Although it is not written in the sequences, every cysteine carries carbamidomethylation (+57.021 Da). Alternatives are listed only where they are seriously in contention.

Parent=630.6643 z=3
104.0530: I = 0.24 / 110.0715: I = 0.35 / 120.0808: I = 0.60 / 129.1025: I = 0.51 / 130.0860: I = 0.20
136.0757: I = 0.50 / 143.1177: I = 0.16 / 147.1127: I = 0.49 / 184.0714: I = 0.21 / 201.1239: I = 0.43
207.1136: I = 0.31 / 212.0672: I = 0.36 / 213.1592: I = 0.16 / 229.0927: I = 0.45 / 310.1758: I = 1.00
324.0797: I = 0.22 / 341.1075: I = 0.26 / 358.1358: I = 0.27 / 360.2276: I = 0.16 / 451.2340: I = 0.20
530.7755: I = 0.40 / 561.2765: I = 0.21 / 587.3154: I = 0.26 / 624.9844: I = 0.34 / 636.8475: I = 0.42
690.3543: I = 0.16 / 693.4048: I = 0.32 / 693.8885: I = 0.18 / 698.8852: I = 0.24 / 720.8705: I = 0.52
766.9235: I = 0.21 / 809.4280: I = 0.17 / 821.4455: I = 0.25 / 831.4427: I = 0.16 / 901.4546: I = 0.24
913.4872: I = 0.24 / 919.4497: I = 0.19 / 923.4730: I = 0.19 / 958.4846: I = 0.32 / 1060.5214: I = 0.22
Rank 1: NNEFIVIHNGIITN[Deamidated]YK
Probability correct: 85%
Other possibilities: NNEFIVIHN[Deamidated]GIITNYK (prob. 15%)
Modified residues: deamidation on N14 | Chemical formula: C86H132N22O26 | Matched intensity: 67% | Cleavages seen: 10 of 15 | Residues whose order the peaks leave open: G10-N14
Explained peaks, assuming the first:
y1: 147.1127
y2: 310.1758
y7: 809.4280
y8: 923.4730
y9: 1060.5214
y9++: 530.7755
y10++: 587.3154
y11++: 636.8475
y12++: 693.4048
y13++: 766.9235
y14++: 831.4427
b2: 229.0927
b3: 358.1358
y1-H2O: 129.1025
y1-NH3: 130.0860
b2-NH3: 212.0672
b3-NH3: 341.1075
b10-NH3++: 561.2765
precursor-NH3+++: 624.9844
internal IV: 213.1592
internal FIV: 360.2276
H immonium: 110.0715
F immonium: 120.0808
Y immonium: 136.0757

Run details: Sample origin: Homo sapiens. Recorded for this sample: material: colorectal tissue, microdissected cells (FFPE); clinical group: adenoma. Protease for the digest: trypsin. Precursors were fragmented using HCD.